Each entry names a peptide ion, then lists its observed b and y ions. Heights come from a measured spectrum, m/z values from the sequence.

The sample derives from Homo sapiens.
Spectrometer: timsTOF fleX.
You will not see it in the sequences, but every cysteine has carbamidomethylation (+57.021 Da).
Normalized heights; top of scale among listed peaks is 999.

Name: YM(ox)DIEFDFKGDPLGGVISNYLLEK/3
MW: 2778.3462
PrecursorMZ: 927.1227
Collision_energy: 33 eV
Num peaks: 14
311.106 602 b(2)
539.217 493 b(4)
668.260 999 b(5)
701.901 958 y(13)²⁺
779.430 807 y(6)
787.925 506 y(15)²⁺
815.328 150 b(6)
866.462 958 y(7)
930.355 493 b(7)
957.453 657 b(17)²⁺
979.546 547 y(8)
1078.614 123 y(9)
1205.518 123 b(9)
1235.131 684 y(22)²⁺

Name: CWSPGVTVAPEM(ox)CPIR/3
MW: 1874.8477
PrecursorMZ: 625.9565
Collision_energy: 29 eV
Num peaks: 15
434.149 147 b(3)
459.712 999 y(7)²⁺
531.202 352 b(4)
545.286 301 y(4)
595.289 442 y(10)²⁺
687.292 64 b(6)
721.860 589 y(13)²⁺
788.340 128 b(7)
821.364 179 y(6)
887.408 333 b(8)
918.417 154 y(7)
958.445 288 b(9)
989.454 307 y(8)
1088.523 263 y(9)
1189.570 320 y(10)

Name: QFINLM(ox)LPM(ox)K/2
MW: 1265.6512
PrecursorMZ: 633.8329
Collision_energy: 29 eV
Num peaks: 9
276.134 122 b(2)
389.218 580 b(3)
391.201 297 y(3)
504.285 661 y(4)
651.320 513 y(5)
764.404 999 y(6)
876.465 486 b(7)
878.447 810 y(7)
991.531 419 y(8)

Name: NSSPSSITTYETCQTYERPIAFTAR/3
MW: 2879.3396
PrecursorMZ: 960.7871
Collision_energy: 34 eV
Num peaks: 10
466.277 889 y(8)²⁺
560.231 483 b(6)
673.315 604 b(7)
921.944 999 y(15)²⁺
1038.474 307 b(10)
1053.999 472 y(17)²⁺
1104.523 889 y(18)²⁺
1161.065 615 y(19)²⁺
1296.624 99 y(22)²⁺
1340.140 670 y(23)²⁺

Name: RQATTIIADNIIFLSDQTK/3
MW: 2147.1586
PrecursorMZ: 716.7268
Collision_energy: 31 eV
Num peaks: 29
336.195 408 b(6)²⁺
376.219 332 y(3)
419.719 391 y(7)²⁺
428.256 213 b(8)²⁺
476.261 366 y(8)²⁺
485.769 357 b(9)²⁺
491.246 183 y(4)
542.791 323 b(10)²⁺
558.299 349 b(5)
578.278 684 y(5)
599.333 676 b(11)²⁺
655.875 306 b(12)²⁺
671.383 366 b(6)
691.362 395 y(6)
729.409 247 b(13)²⁺
784.468 361 b(7)
785.951 251 b(14)²⁺
829.467 238 b(15)²⁺
838.430 451 y(7)
855.505 191 b(8)
951.515 999 y(8)
970.532 208 b(9)
1064.599 179 y(9)
1084.575 620 b(10)
1178.642 170 y(10)
1197.659 200 b(11)
1293.668 247 y(11)
1364.706 42 y(12)
1477.790 179 y(13)

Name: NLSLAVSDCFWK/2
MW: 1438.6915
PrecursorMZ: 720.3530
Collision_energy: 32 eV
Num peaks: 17
228.134 485 b(2)
315.166 105 b(3)
333.192 409 y(2)
428.250 666 b(4)
480.261 438 y(3)
499.287 361 b(5)
598.356 542 b(6)
640.291 561 y(4)
685.388 209 b(7)
755.318 733 y(5)
800.415 419 b(8)
842.350 999 y(6)
941.419 828 y(7)
1012.456 989 y(8)
1125.540 780 y(9)
1212.572 685 y(10)
1325.656 400 y(11)

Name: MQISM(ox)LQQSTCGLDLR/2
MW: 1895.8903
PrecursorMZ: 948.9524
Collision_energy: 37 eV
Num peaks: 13
403.230 354 y(3)
460.222 999 b(4)
573.336 291 y(5)
607.258 506 b(5)
720.342 493 b(6)
733.366 594 y(6)
834.414 228 y(7)
848.400 266 b(7)
921.446 392 y(8)
976.459 721 b(8)
1049.504 544 y(9)
1177.563 721 y(10)
1494.675 506 b(13)

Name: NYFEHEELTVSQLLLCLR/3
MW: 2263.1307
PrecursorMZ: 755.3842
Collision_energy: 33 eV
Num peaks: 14
425.182 919 b(3)
448.234 619 y(3)
561.318 659 y(4)
582.254 799 b(9)²⁺
631.788 849 b(10)²⁺
674.402 999 y(5)
675.304 579 b(11)²⁺
787.486 839 y(6)
820.326 220 b(6)
915.544 300 y(7)
949.369 929 b(7)
1002.576 290 y(8)
1062.453 539 b(8)
1163.500 240 b(9)

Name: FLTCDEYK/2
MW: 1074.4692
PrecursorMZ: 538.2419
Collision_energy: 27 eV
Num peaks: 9
261.160 290 b(2)
310.176 196 y(2)
362.207 213 b(3)
439.219 73 y(3)
554.246 123 y(4)
714.276 336 y(5)
815.324 999 y(6)
928.408 266 y(7)
929.371 30 b(7)

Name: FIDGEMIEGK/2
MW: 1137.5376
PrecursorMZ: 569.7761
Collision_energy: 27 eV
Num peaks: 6
433.208 851 b(4)
446.261 613 y(4)
577.301 228 y(5)
763.365 445 y(7)
878.392 999 y(8)
991.477 89 y(9)

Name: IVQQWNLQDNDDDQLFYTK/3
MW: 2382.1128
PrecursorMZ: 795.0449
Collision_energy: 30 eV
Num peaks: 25
341.218 661 b(3)
411.224 676 y(3)
469.277 255 b(4)
558.292 961 y(4)
629.783 413 y(10)²⁺
655.356 293 b(5)
671.376 481 y(5)
687.296 548 y(11)²⁺
751.326 466 y(12)²⁺
769.399 999 b(6)
799.435 496 y(6)
807.868 526 y(13)²⁺
864.889 300 y(14)²⁺
882.483 563 b(7)
914.462 248 y(7)
1010.542 526 b(8)
1021.958 173 y(16)²⁺
1029.489 150 y(8)
1085.987 338 y(17)²⁺
1125.569 68 b(9)
1144.516 225 y(9)
1258.559 293 y(10)
1373.586 68 y(11)
1501.644 255 y(12)
1614.728 240 y(13)

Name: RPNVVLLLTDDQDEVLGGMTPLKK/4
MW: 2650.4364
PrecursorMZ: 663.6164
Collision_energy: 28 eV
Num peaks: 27
340.216 452 b(6)²⁺
368.204 219 b(3)
396.758 395 b(7)²⁺
416.241 533 y(8)²⁺
467.272 109 b(4)
485.345 214 y(4)
503.824 533 b(9)²⁺
522.318 376 y(10)²⁺
566.341 875 b(5)
586.392 171 y(5)
586.839 333 y(11)²⁺
644.352 404 y(12)²⁺
679.425 999 b(6)
708.382 433 y(13)²⁺
717.433 262 y(6)
765.895 247 y(14)²⁺
774.454 209 y(7)
792.509 956 b(7)
823.409 885 y(15)²⁺
831.476 419 y(8)
873.933 400 y(16)²⁺
905.593 176 b(8)
930.475 585 y(17)²⁺
944.560 319 y(9)
987.017 571 y(18)²⁺
1043.559 200 y(19)²⁺
1287.698 43 y(12)

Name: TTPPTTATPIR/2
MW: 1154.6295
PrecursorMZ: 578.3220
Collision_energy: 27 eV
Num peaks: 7
486.303 563 y(4)
557.341 315 y(5)
599.304 488 b(6)
658.388 481 y(6)
759.436 315 y(7)
856.489 999 y(8)
953.541 308 y(9)

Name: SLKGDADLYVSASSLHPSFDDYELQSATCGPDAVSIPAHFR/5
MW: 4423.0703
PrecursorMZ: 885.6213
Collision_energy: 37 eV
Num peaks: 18
459.246 896 y(3)
627.336 617 y(5)
633.833 250 y(12)²⁺
713.848 448 y(13)²⁺
740.420 272 y(6)
764.372 397 y(14)²⁺
799.891 558 y(15)²⁺
827.452 132 y(7)
843.407 999 y(16)²⁺
907.436 485 y(17)²⁺
926.521 95 y(8)
963.478 514 b(9)
1062.547 323 b(10)
1112.585 294 y(10)
1185.050 441 b(22)²⁺
1209.637 66 y(11)
1249.572 191 b(23)²⁺
1307.648 257 b(13)